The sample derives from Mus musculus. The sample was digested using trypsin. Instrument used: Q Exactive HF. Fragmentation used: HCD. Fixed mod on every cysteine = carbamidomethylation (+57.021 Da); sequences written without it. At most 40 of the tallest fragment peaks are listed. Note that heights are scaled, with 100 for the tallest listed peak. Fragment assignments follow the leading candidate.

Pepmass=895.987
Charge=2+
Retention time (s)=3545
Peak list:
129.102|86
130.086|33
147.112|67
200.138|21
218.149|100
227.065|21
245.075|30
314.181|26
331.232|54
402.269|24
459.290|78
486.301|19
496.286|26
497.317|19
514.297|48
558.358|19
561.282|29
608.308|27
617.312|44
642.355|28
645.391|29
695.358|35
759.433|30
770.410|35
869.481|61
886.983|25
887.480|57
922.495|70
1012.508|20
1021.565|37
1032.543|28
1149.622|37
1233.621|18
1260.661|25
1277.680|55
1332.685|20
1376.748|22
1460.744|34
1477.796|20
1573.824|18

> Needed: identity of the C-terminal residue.
Lysine (K)

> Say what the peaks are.
129.102 y1-H2O, 130.086 y1-NH3, 147.112 y1, 200.138 y2-H2O, 218.149 y2, 314.181 b3, 331.232 y3, 402.269 y4, 459.290 y5, 486.301 a5, 496.286 b5-H2O, 514.297 b5, 558.358 y6, 608.308 b11-H2O^2+, 617.312 b11^2+, 642.355 b6, 645.391 y7, 695.358 b13^2+, 759.433 y8, 770.410 b7, 869.481 b8, 886.983 precursor-H2O^2+, 887.480 precursor-NH3^2+, 922.495 y9, 1021.565 y10, 1032.543 b9, 1149.622 y11, 1233.621 b11, 1260.661 y12-NH3, 1277.680 y12, 1332.685 b12, 1376.748 y13, 1460.744 b14, 1477.796 y14, 1573.824 b15

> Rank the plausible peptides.
  KGQTVQQVYNSVGALAK, near certain

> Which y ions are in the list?
y1, y2, y3, y4, y5, y6, y7, y8, y9, y10, y11, y12, y13 and y14.

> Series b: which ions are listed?
b3, b5, b6, b7, b8, b9, b11, b12, b13, b14 and b15.

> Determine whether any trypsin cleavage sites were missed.
The number of missed sites is 1: after K1.

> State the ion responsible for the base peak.
m/z 218.149 corresponds to y2, i.e. the last 2 residues (AK), charge 1+.